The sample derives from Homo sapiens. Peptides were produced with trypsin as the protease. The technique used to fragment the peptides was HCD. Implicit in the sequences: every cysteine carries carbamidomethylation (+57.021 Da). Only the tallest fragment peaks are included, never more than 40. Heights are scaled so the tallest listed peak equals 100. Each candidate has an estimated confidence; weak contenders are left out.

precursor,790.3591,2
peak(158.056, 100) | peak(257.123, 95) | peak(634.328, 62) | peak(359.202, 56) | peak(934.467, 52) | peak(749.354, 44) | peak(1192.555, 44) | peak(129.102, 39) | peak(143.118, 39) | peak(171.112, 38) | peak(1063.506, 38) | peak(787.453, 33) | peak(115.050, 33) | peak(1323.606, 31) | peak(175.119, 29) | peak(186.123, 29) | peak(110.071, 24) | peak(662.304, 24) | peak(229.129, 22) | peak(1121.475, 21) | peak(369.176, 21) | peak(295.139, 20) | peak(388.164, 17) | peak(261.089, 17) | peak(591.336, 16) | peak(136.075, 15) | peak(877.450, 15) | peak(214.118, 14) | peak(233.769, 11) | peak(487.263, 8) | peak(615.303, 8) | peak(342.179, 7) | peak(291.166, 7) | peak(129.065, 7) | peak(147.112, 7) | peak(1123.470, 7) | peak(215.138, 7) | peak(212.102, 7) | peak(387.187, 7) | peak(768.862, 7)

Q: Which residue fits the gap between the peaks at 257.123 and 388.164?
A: Delta = 131.041; match: methionine (M) (residue mass 131.040).

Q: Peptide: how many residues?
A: 13 residues.

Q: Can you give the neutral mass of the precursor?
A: That works out to 1578.704 Da: (m/z − 1.00728) × 2.

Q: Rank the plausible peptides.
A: (carb)-NVMEEGKDFQPSR (confidence 99%)

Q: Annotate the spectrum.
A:
b1 158.056
y1 175.119
internal GK 186.123
a2 229.129
b2 257.123
internal ME 261.089
y3-NH3 342.179
y3 359.202
b3 388.164
y4 487.263
y5 634.328
y11++ 662.304
y6 749.354
y7 877.450
y8 934.467
y9 1063.506
y10 1192.555
y11 1323.606

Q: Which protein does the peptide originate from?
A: Coatomer subunit beta' (COPB2, P35606), residues 834 to 846.

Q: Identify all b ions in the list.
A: b1, b2 and b3.

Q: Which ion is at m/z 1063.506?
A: The peak at m/z 1063.506 comes from y9, that is, the last 9 residues (EGKDFQPSR), charge 1+.